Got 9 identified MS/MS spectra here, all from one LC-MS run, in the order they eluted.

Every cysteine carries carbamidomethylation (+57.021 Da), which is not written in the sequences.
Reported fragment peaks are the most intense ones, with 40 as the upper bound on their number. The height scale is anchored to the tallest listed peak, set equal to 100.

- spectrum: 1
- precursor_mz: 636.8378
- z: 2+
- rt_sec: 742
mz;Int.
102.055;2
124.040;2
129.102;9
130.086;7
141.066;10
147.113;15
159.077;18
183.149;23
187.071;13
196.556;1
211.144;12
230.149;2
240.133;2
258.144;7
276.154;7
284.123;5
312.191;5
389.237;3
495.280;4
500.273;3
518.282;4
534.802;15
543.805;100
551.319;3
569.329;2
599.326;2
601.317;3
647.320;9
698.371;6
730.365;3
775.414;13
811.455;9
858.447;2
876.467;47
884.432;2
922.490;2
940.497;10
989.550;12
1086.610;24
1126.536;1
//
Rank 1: GEPLTKEEIEK
Confidence in the match: high
PTMs: none | Formula: C55H93N13O21 | Calculated mass: 1271.6609 Da | Protein match: Phosphoketolase (SMACR_06396, A0A8S8ZI62)
Fragment ions:
| m/z | ion |
|---|---|
| 102.055 | imm E |
| 129.102 | y1-18 |
| 130.086 | y1-17 |
| 147.113 | y1 |
| 159.077 | a2 |
| 183.149 | internal PL-28 |
| 187.071 | b2 |
| 211.144 | internal PL |
| 230.149 | internal TK |
| 258.144 | y2-18 |
| 276.154 | y2 |
| 284.123 | b3 |
| 312.191 | internal PLT |
| 389.237 | y3 |
| 495.280 | y8^2 |
| 500.273 | y4-18 |
| 518.282 | y4 |
| 534.802 | y9-18^2 |
| 543.805 | y9^2 |
| 569.329 | internal PLTKE |
| 599.326 | y10-18^2 |
| 647.320 | y5 |
| 698.371 | internal PLTKEE |
| 775.414 | y6 |
| 858.447 | y7-18 |
| 876.467 | y7 |
| 884.432 | b8 |
| 989.550 | y8 |
| 1086.610 | y9 |

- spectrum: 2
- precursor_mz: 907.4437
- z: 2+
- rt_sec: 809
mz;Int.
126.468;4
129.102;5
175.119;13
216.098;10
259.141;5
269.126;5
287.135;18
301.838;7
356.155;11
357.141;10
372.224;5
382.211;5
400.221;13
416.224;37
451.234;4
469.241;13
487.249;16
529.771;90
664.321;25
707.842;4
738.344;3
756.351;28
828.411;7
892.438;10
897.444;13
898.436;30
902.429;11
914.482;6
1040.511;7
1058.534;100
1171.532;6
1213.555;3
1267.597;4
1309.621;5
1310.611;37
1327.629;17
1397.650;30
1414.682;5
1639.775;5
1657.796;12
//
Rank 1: SAGALSPGDGSPASSRPGSR
Confidence in the match: fairly high
PTMs: none | Formula: C72H120N26O29 | Calculated mass: 1812.8715 Da | Protein match: Interferon-related developmental regulator N-terminal domain-containing protein (SMACR_07832, A0A8S8ZRL4)
Fragment ions:
| m/z | ion |
|---|---|
| 175.119 | y1 |
| 216.098 | b3 |
| 259.141 | a4 |
| 269.126 | b4-18 |
| 287.135 | b4 |
| 357.141 | internal SPGD |
| 372.224 | a5 |
| 382.211 | b5-18 |
| 400.221 | b5 |
| 416.224 | y4 |
| 469.241 | b6-18 |
| 487.249 | b6 |
| 529.771 | y11^2 |
| 664.321 | y14^2 |
| 707.842 | y15^2 |
| 738.344 | b9-18 |
| 756.351 | b9 |
| 828.411 | y18^2 |
| 897.444 | y9-17 |
| 898.436 | parent-18^2 |
| 914.482 | y9 |
| 1040.511 | y11-18 |
| 1058.534 | y11 |
| 1213.555 | y13-17 |
| 1309.621 | y14-18 |
| 1310.611 | y14-17 |
| 1327.629 | y14 |
| 1397.650 | y15-17 |
| 1414.682 | y15 |
| 1639.775 | b19 |

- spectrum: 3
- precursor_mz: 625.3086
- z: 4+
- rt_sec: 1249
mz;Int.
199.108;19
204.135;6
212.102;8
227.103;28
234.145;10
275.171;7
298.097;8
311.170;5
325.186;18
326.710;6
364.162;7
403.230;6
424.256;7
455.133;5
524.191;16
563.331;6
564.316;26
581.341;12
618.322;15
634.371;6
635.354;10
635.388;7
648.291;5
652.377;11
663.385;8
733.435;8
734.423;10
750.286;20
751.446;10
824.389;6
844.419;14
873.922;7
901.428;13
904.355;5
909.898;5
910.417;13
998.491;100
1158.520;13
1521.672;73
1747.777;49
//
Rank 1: QKPNLVAPEPEHCPGPESQQAGK
Confidence in the match: high
PTMs: only the fixed ones | Formula: C106H168N32O36S | Calculated mass: 2497.2020 Da | Protein match: Cytosolic Fe-S cluster assembly factor NBP35 (NBP35, A0A8S8ZC52)
Fragment ions:
| m/z | ion |
|---|---|
| 199.108 | internal PE-28 |
| 204.135 | y2 |
| 212.102 | internal PN |
| 227.103 | internal PE |
| 275.171 | y3 |
| 298.097 | internal HC |
| 325.186 | internal PNL |
| 364.162 | internal PEH |
| 403.230 | y4 |
| 424.256 | internal PNLV |
| 524.191 | internal PEHC |
| 563.331 | b5-18 |
| 564.316 | b5-17 |
| 581.341 | b5 |
| 618.322 | y6 |
| 648.291 | y12^2 |
| 663.385 | b6-17 |
| 733.435 | b7-18 |
| 734.423 | b7-17 |
| 750.286 | internal PEPEHC |
| 751.446 | b7 |
| 844.419 | y8 |
| 901.428 | y9 |
| 909.898 | y17^2 |
| 998.491 | y10 |
| 1158.520 | y11 |
| 1521.672 | y14 |
| 1747.777 | y16 |

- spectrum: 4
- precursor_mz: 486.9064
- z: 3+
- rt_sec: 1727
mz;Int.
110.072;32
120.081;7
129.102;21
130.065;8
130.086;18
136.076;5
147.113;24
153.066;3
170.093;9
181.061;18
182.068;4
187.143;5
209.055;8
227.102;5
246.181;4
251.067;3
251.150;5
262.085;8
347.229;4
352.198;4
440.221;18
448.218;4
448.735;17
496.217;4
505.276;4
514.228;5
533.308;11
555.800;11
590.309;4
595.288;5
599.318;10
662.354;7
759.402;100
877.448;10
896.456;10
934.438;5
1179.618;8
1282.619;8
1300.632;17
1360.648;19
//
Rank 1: NM(+15.99)STIHPEWTVK
Confidence in the match: high
PTMs: oxidation on M2 | Formula: C64H99N17O20S | Calculated mass: 1457.6973 Da | Protein match: Glutamate synthase [NADH] (SMACR_02431, A0A8S8ZNE8)
Fragment ions:
| m/z | ion |
|---|---|
| 110.072 | imm H |
| 129.102 | y1-18 |
| 130.086 | y1-17 |
| 147.113 | y1 |
| 227.102 | internal PE |
| 246.181 | y2 |
| 251.150 | internal IH |
| 262.085 | b2 |
| 347.229 | y3 |
| 352.198 | internal TIH |
| 440.221 | y7-17^2 |
| 448.735 | y7^2 |
| 505.276 | y8^2 |
| 514.228 | internal PEWT |
| 533.308 | y4 |
| 555.800 | y9^2 |
| 590.309 | y10-18^2 |
| 599.318 | y10^2 |
| 662.354 | y5 |
| 759.402 | y6 |
| 896.456 | y7 |
| 1179.618 | y10-18 |

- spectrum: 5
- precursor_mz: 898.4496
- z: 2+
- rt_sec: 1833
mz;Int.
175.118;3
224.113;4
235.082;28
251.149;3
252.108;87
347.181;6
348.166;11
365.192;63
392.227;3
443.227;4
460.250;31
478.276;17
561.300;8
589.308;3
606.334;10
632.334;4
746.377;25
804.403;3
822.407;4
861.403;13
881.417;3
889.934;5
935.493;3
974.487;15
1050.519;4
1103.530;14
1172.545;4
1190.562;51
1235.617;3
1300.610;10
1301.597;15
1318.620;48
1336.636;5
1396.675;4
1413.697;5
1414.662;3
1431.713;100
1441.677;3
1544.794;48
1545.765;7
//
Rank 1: NHILQSELDNATPTSR
Confidence in the match: high
PTMs: none | Formula: C74H122N24O28 | Calculated mass: 1794.8860 Da | Protein match: Nuclear distribution protein PAC1 (PAC1, A0A8S8ZPS6)
Fragment ions:
| m/z | ion |
|---|---|
| 175.118 | y1 |
| 224.113 | a2 |
| 235.082 | b2-17 |
| 251.149 | internal HI |
| 252.108 | b2 |
| 347.181 | b3-18 |
| 348.166 | b3-17 |
| 365.192 | b3 |
| 443.227 | y4-17 |
| 460.250 | y4 |
| 478.276 | b4 |
| 561.300 | y5 |
| 589.308 | b5-17 |
| 606.334 | b5 |
| 632.334 | y6 |
| 746.377 | y7 |
| 804.403 | b7-18 |
| 822.407 | b7 |
| 861.403 | y8 |
| 889.934 | parent-17^2 |
| 935.493 | b8 |
| 974.487 | y9 |
| 1050.519 | b9 |
| 1103.530 | y10 |
| 1172.545 | y11-18 |
| 1190.562 | y11 |
| 1300.610 | y12-18 |
| 1301.597 | y12-17 |
| 1318.620 | y12 |
| 1336.636 | b12 |
| 1413.697 | y13-18 |
| 1431.713 | y13 |
| 1544.794 | y14 |

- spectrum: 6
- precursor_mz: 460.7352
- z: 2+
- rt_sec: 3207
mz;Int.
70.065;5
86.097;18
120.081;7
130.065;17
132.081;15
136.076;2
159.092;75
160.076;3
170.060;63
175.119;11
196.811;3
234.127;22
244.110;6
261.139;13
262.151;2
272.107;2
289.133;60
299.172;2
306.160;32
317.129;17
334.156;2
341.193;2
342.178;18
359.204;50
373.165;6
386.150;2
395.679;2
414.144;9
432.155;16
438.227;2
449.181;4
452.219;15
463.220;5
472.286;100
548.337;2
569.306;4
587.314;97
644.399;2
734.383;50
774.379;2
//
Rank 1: WFDLPSR
Confidence in the match: high
PTMs: none | Formula: C44H61N11O11 | Calculated mass: 919.4552 Da | Protein match: Serine-threonine kinase receptor-associated protein (SMACR_01566, A0A8S8ZWS6)
Fragment ions:
| m/z | ion |
|---|---|
| 70.065 | imm P |
| 86.097 | imm L/I |
| 120.081 | imm F |
| 159.092 | imm W |
| 175.119 | y1 |
| 262.151 | y2 |
| 306.160 | a2 |
| 334.156 | b2 |
| 341.193 | y3-18 |
| 342.178 | y3-17 |
| 359.204 | y3 |
| 449.181 | b3 |
| 452.219 | parent-17^2 |
| 472.286 | y4 |
| 569.306 | y5-18 |
| 587.314 | y5 |
| 734.383 | y6 |

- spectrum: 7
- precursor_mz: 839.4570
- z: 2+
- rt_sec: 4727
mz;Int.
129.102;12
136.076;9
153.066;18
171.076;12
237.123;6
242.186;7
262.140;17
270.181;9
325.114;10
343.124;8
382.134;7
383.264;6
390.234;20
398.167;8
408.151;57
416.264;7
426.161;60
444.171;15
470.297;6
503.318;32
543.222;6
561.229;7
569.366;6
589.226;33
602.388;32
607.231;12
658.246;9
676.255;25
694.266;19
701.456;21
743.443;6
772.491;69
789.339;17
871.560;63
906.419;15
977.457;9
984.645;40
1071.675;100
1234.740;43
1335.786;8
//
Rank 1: (-17.03)-QSGSTYSLVAVVLKDK
Confidence in the match: high
PTMs: cyclisation to pyroglutamate on the N-terminus | Formula: C75H124N18O25 | Calculated mass: 1676.8985 Da | Protein match: CENP-V/GFA domain-containing protein (SMACR_06573, A0A8S8ZSD7)
Fragment ions:
| m/z | ion |
|---|---|
| 129.102 | y1-18 |
| 136.076 | imm Y |
| 171.076 | a2 |
| 242.186 | internal LK |
| 262.140 | y2 |
| 270.181 | internal VAV |
| 325.114 | b4-18 |
| 343.124 | b4 |
| 383.264 | internal LVAV |
| 390.234 | y3 |
| 426.161 | b5-18 |
| 444.171 | b5 |
| 503.318 | y4 |
| 589.226 | b6-18 |
| 602.388 | y5 |
| 607.231 | b6 |
| 676.255 | b7-18 |
| 694.266 | b7 |
| 701.456 | y6 |
| 772.491 | y7 |
| 789.339 | b8-18 |
| 871.560 | y8 |
| 906.419 | b9 |
| 977.457 | b10 |
| 984.645 | y9 |
| 1071.675 | y10 |
| 1234.740 | y11 |
| 1335.786 | y12 |

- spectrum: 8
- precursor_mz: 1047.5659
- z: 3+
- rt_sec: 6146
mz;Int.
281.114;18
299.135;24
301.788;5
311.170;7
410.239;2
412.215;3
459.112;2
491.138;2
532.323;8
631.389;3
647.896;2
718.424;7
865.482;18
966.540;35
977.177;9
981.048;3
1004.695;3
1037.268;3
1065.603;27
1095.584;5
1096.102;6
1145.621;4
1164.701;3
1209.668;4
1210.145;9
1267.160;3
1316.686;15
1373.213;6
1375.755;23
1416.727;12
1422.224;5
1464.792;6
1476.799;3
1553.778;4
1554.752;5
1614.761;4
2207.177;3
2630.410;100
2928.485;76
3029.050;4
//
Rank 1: LVPSNPDEVMVIRDVTPNVVTFSVPFLR
Confidence in the match: fairly high
PTMs: none | Formula: C143H230N36O41S | Calculated mass: 3139.6740 Da | Protein match: Beta-lactamase-like protein (SMACR_01340, A0A8S8ZW49)
Fragment ions:
| m/z | ion |
|---|---|
| 299.135 | internal PSN |
| 311.170 | internal PNV |
| 410.239 | internal PNVV |
| 412.215 | internal VTPN |
| 532.323 | y4 |
| 631.389 | y5 |
| 718.424 | y6 |
| 865.482 | y7 |
| 966.540 | y8 |
| 1065.603 | y9 |
| 1164.701 | y10 |
| 1209.668 | y21^2 |
| 1267.160 | y22^2 |
| 1375.755 | y12 |
| 1464.792 | y26^2 |
| 1476.799 | y13 |
| 2630.410 | y23 |
| 2928.485 | y26 |

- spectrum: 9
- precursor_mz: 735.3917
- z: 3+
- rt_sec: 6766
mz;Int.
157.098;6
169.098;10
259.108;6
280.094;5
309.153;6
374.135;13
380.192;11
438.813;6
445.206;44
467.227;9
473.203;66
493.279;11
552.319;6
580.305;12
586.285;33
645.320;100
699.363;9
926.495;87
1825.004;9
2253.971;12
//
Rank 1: (-17.03)-QFDVLISPPNALPAIPQDASK
Confidence in the match: fairly high
PTMs: cyclisation to pyroglutamate on the N-terminus | Formula: C101H158N24O31 | Calculated mass: 2203.1525 Da | Protein match: amidase (SMACR_01628, A0A8S8ZWM5)
Fragment ions:
| m/z | ion |
|---|---|
| 169.098 | internal PA |
| 259.108 | b2 |
| 309.153 | internal PPN |
| 374.135 | b3 |
| 380.192 | internal PPNA |
| 445.206 | a4 |
| 473.203 | b4 |
| 493.279 | internal PPNAL |
| 586.285 | b5 |
| 645.320 | y6 |
| 926.495 | y9 |

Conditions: The biological material was derived from Sordaria macrospora. The sample was digested using trypsin.